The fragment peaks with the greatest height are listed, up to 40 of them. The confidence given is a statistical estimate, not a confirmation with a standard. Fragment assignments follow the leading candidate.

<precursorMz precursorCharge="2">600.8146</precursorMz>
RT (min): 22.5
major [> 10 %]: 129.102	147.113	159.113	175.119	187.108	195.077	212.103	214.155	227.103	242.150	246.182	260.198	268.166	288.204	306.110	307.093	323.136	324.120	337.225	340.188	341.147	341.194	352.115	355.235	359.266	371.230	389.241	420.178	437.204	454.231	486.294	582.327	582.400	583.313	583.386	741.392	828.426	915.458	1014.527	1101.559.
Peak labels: 147.113: y1, 341.194: y3, 741.392: y7, 828.426: y8, 915.458: y9, 1014.527: y10, 1101.559: y11, 187.108: b2, 129.102: y1-H2O, 268.166: b3-H2O, 159.113: a2, 242.150: int(AIG)
Candidate: VSVSSTDAIGHK
Confidence: firm
Chemical formula: C50H85N15O19
Calculated monoisotopic mass: 1199.6146 Da
Mass error: +0.0 ppm
Share of listed intensity explained: 28%
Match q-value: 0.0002
Measured neutral mass: 1199.615 Da
Specificity: one end was not made by the enzyme
Order not shown by the fragments: T6-I9, G10-H11

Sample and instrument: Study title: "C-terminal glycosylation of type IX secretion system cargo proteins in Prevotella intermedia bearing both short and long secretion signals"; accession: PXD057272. The sample is from Prevotella intermedia ATCC 25611 = DSM 20706. Conditions of this sample: strain: ATCC 25611; medium: brain-heart infusion and tryptic soy broth with hemin, vitamin K and cysteine; time: 24 h growth. Cleavage enzyme: trypsin. What were the spectra measured on? Orbitrap Fusion Lumos.